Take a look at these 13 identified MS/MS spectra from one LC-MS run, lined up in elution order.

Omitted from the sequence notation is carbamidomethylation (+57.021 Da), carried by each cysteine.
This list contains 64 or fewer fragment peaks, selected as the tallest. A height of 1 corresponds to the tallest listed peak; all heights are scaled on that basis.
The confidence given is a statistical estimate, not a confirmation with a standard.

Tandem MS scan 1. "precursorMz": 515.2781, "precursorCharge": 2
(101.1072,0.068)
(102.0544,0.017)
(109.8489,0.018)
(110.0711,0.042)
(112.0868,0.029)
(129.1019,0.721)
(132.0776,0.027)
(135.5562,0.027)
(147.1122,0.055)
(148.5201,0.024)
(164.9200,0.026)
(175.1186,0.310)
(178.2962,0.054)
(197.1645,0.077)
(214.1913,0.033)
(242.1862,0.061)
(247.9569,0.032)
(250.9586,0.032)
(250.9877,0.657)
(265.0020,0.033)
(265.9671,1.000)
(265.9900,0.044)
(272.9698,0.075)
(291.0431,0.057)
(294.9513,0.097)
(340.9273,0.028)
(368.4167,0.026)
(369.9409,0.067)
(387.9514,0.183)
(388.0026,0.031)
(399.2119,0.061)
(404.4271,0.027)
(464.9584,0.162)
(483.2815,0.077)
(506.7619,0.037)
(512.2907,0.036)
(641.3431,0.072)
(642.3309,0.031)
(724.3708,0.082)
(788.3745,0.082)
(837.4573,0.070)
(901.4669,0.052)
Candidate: KLM[Oxidation]ELSHR
Confidence in the match: 99%
Close rivals: n/a
Mass error: -2.0 ppm
Explained intensity: 24%
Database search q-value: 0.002
Observed mass: 1028.542 Da
Order not fixed by the main ion series: S6-H7
Fragment assignments: y(1) 175.1186, y(3) 399.2119, y(4) 512.2907, y(5) 641.3431, y(6) 788.3745, y(7) 901.4669, b(2) 242.1862, y(6)-CH4SO 724.3708, y(7)-CH4SO 837.4573, a(1) 101.1072, a(2) 214.1913, precursor-CH4SO(2+) 483.2815, precursor-NH3(2+) 506.7619, E immonium 102.0544, H immonium 110.0711, R-NH3 immonium 112.0868

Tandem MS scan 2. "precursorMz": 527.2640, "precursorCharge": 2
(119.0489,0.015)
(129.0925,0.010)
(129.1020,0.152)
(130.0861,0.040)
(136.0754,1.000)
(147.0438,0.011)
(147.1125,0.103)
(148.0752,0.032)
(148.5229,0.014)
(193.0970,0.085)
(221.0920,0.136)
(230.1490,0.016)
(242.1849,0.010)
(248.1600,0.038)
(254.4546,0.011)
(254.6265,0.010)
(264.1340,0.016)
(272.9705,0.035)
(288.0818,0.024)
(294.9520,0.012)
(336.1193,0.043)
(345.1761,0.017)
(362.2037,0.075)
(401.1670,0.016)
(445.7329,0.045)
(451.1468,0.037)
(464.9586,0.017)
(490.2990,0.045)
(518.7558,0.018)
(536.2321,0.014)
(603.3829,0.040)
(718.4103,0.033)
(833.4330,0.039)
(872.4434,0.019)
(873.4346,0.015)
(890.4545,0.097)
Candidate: YGDDLKNTK
Confidence in the match: 99%
Close rivals: n/a
Mass error: -0.4 ppm
Explained intensity: 92%
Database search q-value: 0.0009
Observed mass: 1052.513 Da
Order not fixed by the main ion series: none
Fragment assignments: y(1) 147.1125, y(2) 248.1600, y(3) 362.2037, y(4) 490.2990, y(5) 603.3829, y(6) 718.4103, y(7) 833.4330, y(8) 890.4545, y(8)(2+) 445.7329, b(2) 221.0920, b(3) 336.1193, b(4) 451.1468, y(1)-H2O 129.1020, y(1)-NH3 130.0861, y(2)-H2O 230.1490, y(3)-NH3 345.1761, y(8)-H2O 872.4434, y(8)-NH3 873.4346, a(2) 193.0970, precursor-NH3(2+) 518.7558, internal LK 242.1849, internal GDD 288.0818, internal GDDL 401.1670, Y immonium 136.0754

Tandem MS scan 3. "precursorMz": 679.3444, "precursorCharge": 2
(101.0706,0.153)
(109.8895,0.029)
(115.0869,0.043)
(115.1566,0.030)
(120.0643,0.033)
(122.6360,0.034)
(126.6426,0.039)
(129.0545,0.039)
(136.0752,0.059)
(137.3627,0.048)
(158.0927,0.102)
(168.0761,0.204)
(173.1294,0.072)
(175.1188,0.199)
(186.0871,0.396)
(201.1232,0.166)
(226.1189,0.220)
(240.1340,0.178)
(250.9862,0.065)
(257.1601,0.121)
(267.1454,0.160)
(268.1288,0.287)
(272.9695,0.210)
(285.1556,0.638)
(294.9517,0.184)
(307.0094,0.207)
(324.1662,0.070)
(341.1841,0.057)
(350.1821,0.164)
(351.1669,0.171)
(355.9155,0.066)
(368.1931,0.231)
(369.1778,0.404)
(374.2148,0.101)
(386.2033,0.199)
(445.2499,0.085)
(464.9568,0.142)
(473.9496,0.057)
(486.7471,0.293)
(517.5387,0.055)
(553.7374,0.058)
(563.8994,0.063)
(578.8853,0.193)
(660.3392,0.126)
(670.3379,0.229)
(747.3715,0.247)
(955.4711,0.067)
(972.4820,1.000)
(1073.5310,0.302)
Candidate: QGVTPQSNTAAQR
Confidence in the match: 99%
Close rivals: n/a
Mass error: -0.3 ppm
Explained intensity: 72%
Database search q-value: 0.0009
Observed mass: 1356.674 Da
Order not fixed by the main ion series: Q1-G2, P5-Q6, N8-T9, A11-Q12
Fragment assignments: y(1) 175.1188, y(3) 374.2148, y(4) 445.2499, y(6) 660.3392, y(7) 747.3715, y(9) 972.4820, y(9)(2+) 486.7471, y(10) 1073.5310, b(2) 186.0871, b(3) 285.1556, b(4) 386.2033, b(2)-H2O 168.0761, b(3)-H2O 267.1454, b(3)-NH3 268.1288, b(4)-H2O 368.1931, b(4)-NH3 369.1778, a(1) 101.0706, a(2) 158.0927, a(3) 257.1601, precursor-H2O(2+) 670.3379, internal VT-CO 173.1294, internal VT 201.1232, internal PQ 226.1189

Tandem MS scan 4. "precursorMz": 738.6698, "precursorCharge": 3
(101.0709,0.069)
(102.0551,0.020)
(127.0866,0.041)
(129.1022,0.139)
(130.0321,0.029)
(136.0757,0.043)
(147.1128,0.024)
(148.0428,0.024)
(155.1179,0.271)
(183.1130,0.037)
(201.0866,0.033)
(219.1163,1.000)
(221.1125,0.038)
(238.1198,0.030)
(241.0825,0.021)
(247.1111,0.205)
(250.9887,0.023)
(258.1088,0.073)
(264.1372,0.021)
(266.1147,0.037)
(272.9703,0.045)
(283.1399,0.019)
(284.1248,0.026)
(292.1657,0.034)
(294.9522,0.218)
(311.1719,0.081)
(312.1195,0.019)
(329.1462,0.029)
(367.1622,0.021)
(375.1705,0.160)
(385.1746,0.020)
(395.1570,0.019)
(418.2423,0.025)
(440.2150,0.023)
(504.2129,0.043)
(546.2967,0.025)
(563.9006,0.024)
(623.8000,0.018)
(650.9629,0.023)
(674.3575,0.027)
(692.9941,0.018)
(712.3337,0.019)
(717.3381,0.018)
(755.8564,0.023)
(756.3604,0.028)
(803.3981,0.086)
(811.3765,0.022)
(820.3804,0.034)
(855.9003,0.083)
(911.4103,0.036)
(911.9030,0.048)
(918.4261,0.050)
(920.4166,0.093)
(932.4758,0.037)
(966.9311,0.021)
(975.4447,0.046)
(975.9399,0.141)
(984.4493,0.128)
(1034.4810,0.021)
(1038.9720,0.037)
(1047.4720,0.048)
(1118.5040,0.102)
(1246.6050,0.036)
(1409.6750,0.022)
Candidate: M[Oxidation]VQEAETYKAEDEQQRDK
Confidence in the match: 99%
Close rivals: n/a
Mass error: -1.4 ppm
Explained intensity: 74%
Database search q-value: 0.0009
Observed mass: 2212.988 Da
Order not fixed by the main ion series: M1-V2, R16-D17
Fragment assignments: y(1) 147.1128, y(3) 418.2423, y(4) 546.2967, y(5) 674.3575, y(6) 803.3981, y(7) 918.4261, y(8) 1047.4720, y(9) 1118.5040, y(10) 1246.6050, y(10)(2+) 623.8000, y(11) 1409.6750, y(12)(2+) 755.8564, y(13)(2+) 820.3804, y(14)(2+) 855.9003, y(15)(2+) 920.4166, y(16)(2+) 984.4493, b(2) 247.1111, b(3) 375.1705, b(4) 504.2129, y(1)-H2O 129.1022, y(13)-H2O(2+) 811.3765, y(15)-H2O(2+) 911.4103, y(15)-NH3(2+) 911.9030, y(16)-H2O(2+) 975.4447, y(16)-NH3(2+) 975.9399, b(2)-CH4SO 183.1130, b(3)-CH4SO 311.1719, b(4)-CH4SO 440.2150, a(2) 219.1163, precursor-CH4SO(3+) 717.3381, internal EA 201.0866, internal QE 258.1088, internal YK 292.1657, internal QEA 329.1462, Q immonium 101.0709, E immonium 102.0551, Y immonium 136.0757, y(12)(2+) 13C 756.3604

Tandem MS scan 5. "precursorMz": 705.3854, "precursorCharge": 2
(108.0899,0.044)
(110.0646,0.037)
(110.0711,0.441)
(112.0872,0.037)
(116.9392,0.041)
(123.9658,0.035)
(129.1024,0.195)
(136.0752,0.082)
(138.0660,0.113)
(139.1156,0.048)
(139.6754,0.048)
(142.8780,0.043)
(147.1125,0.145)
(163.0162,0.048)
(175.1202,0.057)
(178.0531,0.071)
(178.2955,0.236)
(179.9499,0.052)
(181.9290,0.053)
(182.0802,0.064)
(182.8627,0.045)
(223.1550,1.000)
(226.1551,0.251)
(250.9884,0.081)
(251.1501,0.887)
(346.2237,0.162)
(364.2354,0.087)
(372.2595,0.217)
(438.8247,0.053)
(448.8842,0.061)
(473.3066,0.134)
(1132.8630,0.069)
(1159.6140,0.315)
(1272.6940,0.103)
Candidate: HIIEDSLETPKK
Confidence in the match: 99%
Close rivals: n/a
Mass error: +0.0 ppm
Explained intensity: 74%
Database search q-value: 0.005
Taxon: Xenopus laevis
Observed mass: 1408.756 Da
Order not fixed by the main ion series: E4-E8, P10-K11
Fragment assignments: y(1) 147.1125, y(3) 372.2595, y(4) 473.3066, y(10) 1159.6140, y(11) 1272.6940, b(2) 251.1501, b(3) 364.2354, y(1)-H2O 129.1024, b(3)-H2O 346.2237, a(2) 223.1550, internal PK 226.1551, H immonium 110.0711

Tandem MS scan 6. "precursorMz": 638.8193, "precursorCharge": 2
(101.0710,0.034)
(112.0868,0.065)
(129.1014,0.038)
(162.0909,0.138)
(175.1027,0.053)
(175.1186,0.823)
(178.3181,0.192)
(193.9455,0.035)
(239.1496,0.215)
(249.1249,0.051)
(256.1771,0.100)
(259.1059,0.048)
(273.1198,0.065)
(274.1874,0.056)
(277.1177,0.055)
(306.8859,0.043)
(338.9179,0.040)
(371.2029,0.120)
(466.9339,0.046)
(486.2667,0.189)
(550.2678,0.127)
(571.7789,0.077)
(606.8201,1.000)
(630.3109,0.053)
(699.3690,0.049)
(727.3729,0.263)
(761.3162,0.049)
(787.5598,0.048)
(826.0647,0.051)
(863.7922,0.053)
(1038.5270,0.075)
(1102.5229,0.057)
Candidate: VRDLQDM[Oxidation]LDR
Confidence in the match: 90%
Close rivals: n/a
Mass error: -0.1 ppm
Explained intensity: 74%
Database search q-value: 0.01
Taxon: Xenopus laevis
Observed mass: 1275.624 Da
Order not fixed by the main ion series: V1-R2, L4-D6, M7-D9
Fragment assignments: y(1) 175.1186, y(4) 550.2678, b(2) 256.1771, b(3) 371.2029, b(6) 727.3729, b(9) 1102.5229, y(2)-NH3 273.1198, y(4)-CH4SO 486.2667, b(2)-NH3 239.1496, b(9)-CH4SO 1038.5270, precursor-CH4SO(2+) 606.8201, precursor-NH3(2+) 630.3109, Q immonium 101.0710, R-NH3 immonium 112.0868

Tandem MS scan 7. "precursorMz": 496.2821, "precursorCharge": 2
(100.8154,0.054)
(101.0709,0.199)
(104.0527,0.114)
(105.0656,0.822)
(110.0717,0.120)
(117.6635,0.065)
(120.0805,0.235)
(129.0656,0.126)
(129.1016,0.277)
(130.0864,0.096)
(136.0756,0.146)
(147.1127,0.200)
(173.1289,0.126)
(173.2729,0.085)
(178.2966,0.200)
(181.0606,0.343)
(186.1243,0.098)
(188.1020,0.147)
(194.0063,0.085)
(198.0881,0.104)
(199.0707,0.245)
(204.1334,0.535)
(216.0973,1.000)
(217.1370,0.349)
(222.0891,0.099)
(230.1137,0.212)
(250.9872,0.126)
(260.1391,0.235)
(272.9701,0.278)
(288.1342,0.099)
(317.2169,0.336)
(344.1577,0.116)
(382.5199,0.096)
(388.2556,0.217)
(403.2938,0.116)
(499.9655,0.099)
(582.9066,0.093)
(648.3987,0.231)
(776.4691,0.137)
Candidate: SQQFLALGK
Confidence in the match: 99%
Close rivals: n/a
Mass error: -0.2 ppm
Explained intensity: 51%
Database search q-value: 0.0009
Taxon: Xenopus laevis
Observed mass: 990.550 Da
Order not fixed by the main ion series: S1-Q2, F4-L5
Fragment assignments: y(1) 147.1127, y(2) 204.1334, y(3) 317.2169, y(4) 388.2556, y(6) 648.3987, y(7) 776.4691, b(2) 216.0973, b(3) 344.1577, y(1)-H2O 129.1016, y(1)-NH3 130.0864, y(2)-H2O 186.1243, b(2)-H2O 198.0881, b(2)-NH3 199.0707, a(2) 188.1020, Q immonium 101.0709, F immonium 120.0805

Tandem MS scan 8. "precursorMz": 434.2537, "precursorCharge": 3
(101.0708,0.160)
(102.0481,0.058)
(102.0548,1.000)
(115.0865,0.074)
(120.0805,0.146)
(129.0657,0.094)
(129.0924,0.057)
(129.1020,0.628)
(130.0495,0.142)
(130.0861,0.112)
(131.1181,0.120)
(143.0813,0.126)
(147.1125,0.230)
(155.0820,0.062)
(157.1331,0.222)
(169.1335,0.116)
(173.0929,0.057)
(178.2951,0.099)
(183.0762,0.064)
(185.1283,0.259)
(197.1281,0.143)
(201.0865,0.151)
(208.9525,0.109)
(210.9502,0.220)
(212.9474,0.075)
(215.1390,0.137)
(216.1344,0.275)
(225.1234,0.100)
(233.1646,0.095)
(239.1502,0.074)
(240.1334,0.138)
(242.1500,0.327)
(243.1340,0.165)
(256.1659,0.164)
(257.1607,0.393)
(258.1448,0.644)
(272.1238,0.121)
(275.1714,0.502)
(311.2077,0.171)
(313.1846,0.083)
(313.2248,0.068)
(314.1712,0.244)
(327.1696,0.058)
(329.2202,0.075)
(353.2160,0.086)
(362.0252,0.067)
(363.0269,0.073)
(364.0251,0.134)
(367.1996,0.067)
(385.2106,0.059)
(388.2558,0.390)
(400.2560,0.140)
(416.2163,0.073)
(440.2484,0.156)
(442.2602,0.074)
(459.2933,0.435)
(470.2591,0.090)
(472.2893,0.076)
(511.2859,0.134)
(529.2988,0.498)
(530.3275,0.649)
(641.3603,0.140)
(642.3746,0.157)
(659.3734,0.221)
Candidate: SKLAELEAALQK
Confidence in the match: 99%
Close rivals: n/a
Mass error: -0.4 ppm
Explained intensity: 76%
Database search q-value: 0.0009
Observed mass: 1299.739 Da
Order not fixed by the main ion series: S1-K2
Fragment assignments: y(1) 147.1125, y(2) 275.1714, y(3) 388.2558, y(4) 459.2933, y(5) 530.3275, y(6) 659.3734, b(2) 216.1344, b(3) 329.2202, b(4) 400.2560, b(5) 529.2988, y(1)-H2O 129.1020, y(1)-NH3 130.0861, y(2)-H2O 257.1607, y(2)-NH3 258.1448, y(6)-H2O 641.3603, b(3)-H2O 311.2077, b(5)-H2O 511.2859, b(6)-NH3(2+) 313.1846, internal AA-CO 115.0865, internal AA 143.0813, internal LA-CO 157.1331, internal AE-CO 173.0929, internal AE-H2O 183.0762, internal LA 185.1283, internal AE 201.0865, internal EL-CO 215.1390, internal EL-H2O 225.1234, internal LQ 242.1500, internal EL 243.1340, internal AAL 256.1659, internal EAA 272.1238, internal KLA 313.2248, internal LAE 314.1712, internal LEAA 385.2106, Q immonium 101.0708, E immonium 102.0548

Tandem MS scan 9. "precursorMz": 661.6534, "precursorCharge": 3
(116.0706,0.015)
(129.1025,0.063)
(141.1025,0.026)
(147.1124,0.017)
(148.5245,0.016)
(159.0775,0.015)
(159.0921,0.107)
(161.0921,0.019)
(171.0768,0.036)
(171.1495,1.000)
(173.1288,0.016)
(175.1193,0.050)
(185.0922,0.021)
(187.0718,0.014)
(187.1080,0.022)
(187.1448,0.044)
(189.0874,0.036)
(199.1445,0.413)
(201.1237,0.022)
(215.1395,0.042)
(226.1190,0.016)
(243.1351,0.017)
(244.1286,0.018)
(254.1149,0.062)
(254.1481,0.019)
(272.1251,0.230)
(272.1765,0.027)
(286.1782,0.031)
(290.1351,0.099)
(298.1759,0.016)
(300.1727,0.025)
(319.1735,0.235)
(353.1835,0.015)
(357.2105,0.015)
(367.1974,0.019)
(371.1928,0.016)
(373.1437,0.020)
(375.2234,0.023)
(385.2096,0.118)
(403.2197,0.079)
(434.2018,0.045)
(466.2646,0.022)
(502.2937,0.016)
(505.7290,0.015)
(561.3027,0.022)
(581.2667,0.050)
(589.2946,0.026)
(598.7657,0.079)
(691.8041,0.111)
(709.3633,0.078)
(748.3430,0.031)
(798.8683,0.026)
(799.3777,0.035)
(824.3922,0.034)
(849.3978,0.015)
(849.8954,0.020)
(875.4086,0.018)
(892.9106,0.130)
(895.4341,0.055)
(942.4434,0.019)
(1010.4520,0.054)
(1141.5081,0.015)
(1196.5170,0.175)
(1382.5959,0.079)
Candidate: VVSTTLWGEDADKFDGSR
Confidence in the match: 99%
Close rivals: n/a
Mass error: +0.1 ppm
Explained intensity: 83%
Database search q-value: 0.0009
Observed mass: 1981.938 Da
Order not fixed by the main ion series: G8-E9, G16-S17
Fragment assignments: y(1) 175.1193, y(3) 319.1735, y(4) 434.2018, y(5) 581.2667, y(6) 709.3633, y(7) 824.3922, y(8) 895.4341, y(9) 1010.4520, y(9)(2+) 505.7290, y(11) 1196.5170, y(11)(2+) 598.7657, y(12) 1382.5959, y(12)(2+) 691.8041, y(13)(2+) 748.3430, y(14)(2+) 798.8683, y(15)(2+) 849.3978, y(16)(2+) 892.9106, y(17)(2+) 942.4434, b(2) 199.1445, b(3) 286.1782, a(2) 171.1495, internal GE-CO 159.0775, internal ST-CO 161.0921, internal ST-H2O 171.0768, internal GE 187.0718, internal VS 187.1080, internal TL-CO 187.1448, internal ST 189.0874, internal TL 215.1395, internal DK 244.1286, internal STT-H2O 272.1251, internal LW-CO 272.1765, internal STT 290.1351, internal LW 300.1727, internal STTL 403.2197, W immonium 159.0921, y(15)(2+) 13C 849.8954

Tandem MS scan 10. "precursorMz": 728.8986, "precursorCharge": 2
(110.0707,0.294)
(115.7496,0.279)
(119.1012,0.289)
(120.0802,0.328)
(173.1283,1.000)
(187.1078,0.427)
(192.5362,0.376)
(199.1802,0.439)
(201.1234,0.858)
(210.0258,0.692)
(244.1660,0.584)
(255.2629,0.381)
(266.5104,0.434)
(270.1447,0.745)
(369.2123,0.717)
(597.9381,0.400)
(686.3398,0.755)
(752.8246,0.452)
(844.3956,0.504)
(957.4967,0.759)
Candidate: SLSVLAVTPESEPK
Confidence in the match: 90%
Close rivals: n/a
Mass error: +0.4 ppm
Explained intensity: 55%
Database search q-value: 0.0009
Observed mass: 1455.783 Da
Order not fixed by the main ion series: S1-L2, S3-L5, A6-T8, P9-E12, P13-K14
Fragment assignments: y(2) 244.1660, y(6) 686.3398, y(9) 957.4967, b(2) 201.1234, b(3)-H2O 270.1447, b(4)-H2O 369.2123, a(2) 173.1283, internal SV 187.1078

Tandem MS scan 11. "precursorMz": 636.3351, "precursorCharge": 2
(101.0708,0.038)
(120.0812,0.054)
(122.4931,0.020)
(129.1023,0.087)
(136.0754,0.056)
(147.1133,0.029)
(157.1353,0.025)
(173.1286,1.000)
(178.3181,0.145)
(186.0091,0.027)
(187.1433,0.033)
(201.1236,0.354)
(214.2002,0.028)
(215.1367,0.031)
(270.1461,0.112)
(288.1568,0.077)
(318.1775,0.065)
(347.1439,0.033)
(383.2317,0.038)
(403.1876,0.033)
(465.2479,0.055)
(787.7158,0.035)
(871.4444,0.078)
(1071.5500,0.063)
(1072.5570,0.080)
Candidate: TVSIATFSFGNK
Confidence in the match: 99%
Close rivals: n/a
Mass error: -0.1 ppm
Explained intensity: 78%
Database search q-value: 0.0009
Observed mass: 1270.656 Da
Order not fixed by the main ion series: T1-V2, I4-S8, G10-N11
Fragment assignments: y(1) 147.1133, y(3) 318.1775, y(4) 465.2479, y(10) 1071.5500, b(2) 201.1236, b(3) 288.1568, y(1)-H2O 129.1023, b(3)-H2O 270.1461, b(4)-H2O 383.2317, a(2) 173.1286, F immonium 120.0812, y(10) 13C 1072.5570

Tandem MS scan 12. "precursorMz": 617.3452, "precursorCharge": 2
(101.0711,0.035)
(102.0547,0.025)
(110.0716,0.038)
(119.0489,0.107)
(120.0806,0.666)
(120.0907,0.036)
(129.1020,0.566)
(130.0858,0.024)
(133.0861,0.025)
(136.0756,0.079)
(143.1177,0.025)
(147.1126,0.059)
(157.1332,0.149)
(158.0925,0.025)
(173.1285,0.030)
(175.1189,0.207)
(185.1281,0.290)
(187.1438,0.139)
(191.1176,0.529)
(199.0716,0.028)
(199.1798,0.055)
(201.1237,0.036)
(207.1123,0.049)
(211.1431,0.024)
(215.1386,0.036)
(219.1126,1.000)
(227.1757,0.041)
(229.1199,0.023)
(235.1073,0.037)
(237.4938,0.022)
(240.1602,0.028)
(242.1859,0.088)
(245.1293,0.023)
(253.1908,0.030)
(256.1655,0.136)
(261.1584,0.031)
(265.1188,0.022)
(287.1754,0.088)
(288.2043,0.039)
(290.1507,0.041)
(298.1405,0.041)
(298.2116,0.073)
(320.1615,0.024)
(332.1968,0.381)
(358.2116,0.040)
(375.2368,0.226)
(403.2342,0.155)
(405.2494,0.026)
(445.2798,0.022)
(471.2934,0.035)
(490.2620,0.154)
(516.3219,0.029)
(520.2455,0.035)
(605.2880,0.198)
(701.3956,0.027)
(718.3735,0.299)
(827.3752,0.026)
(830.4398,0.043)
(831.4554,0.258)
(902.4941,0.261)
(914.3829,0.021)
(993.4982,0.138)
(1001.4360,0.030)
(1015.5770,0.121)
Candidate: FALALLDDSIR
Confidence in the match: 99%
Close rivals: n/a
Mass error: -0.5 ppm
Explained intensity: 71%
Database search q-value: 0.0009
Observed mass: 1232.676 Da
Order not fixed by the main ion series: F1-A2
Fragment assignments: y(1) 175.1189, y(2) 288.2043, y(3) 375.2368, y(4) 490.2620, y(5) 605.2880, y(6) 718.3735, y(7) 831.4554, y(8) 902.4941, y(9) 1015.5770, b(2) 219.1126, b(3) 332.1968, b(4) 403.2342, b(5) 516.3219, y(1)-NH3 158.0925, y(3)-NH3 358.2116, a(2) 191.1176, internal AL-CO 157.1332, internal SI-CO 173.1285, internal AL 185.1281, internal LL-CO 199.1798, internal SI 201.1237, internal LL 227.1757, internal LD 229.1199, internal ALA 256.1655, internal LAL 298.2116, F immonium 120.0806

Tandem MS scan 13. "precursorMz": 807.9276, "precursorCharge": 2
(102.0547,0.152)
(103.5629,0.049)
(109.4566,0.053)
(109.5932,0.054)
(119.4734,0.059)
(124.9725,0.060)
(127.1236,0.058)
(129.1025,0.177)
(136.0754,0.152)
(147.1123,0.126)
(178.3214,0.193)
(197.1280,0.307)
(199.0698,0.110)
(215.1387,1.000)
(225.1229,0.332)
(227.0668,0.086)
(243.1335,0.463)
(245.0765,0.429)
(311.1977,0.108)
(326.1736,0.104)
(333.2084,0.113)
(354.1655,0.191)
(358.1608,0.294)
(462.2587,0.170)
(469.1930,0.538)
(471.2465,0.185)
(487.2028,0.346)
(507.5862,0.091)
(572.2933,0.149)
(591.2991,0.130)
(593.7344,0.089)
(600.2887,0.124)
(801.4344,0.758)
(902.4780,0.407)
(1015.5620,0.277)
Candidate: ELEDLLTPLEESVK
Confidence in the match: 99%
Close rivals: n/a
Mass error: +0.4 ppm
Explained intensity: 81%
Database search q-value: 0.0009
Observed mass: 1613.841 Da
Order not fixed by the main ion series: E1-L2, E3-D4, P8-L9, S12-V13
Fragment assignments: y(1) 147.1123, y(3) 333.2084, y(4) 462.2587, y(5) 591.2991, y(7) 801.4344, y(8) 902.4780, y(9) 1015.5620, b(2) 243.1335, b(4) 487.2028, b(5) 600.2887, y(1)-H2O 129.1025, b(2)-H2O 225.1229, b(3)-H2O 354.1655, b(4)-H2O 469.1930, a(1) 102.0547, a(2) 215.1387, a(5) 572.2933, internal ED-H2O 227.0668, internal ED 245.0765, internal LED 358.1608, internal LEDL 471.2465

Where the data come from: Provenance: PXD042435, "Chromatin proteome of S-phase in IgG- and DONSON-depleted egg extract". Sample from Xenopus laevis. Chromatin isolated, run 1 cm on 5-20% gradient gel, cut into 10 bands, in-gel trypsin digestion, nano LC-MS/MS 30 min gradient on Orbitrap Fusion Lumos, data-dependent acquisition. Sample conditions: material: egg extract replicating chromatin; fraction: band 08. Digestion enzyme: trypsin. MS instrument: Orbitrap Fusion Lumos.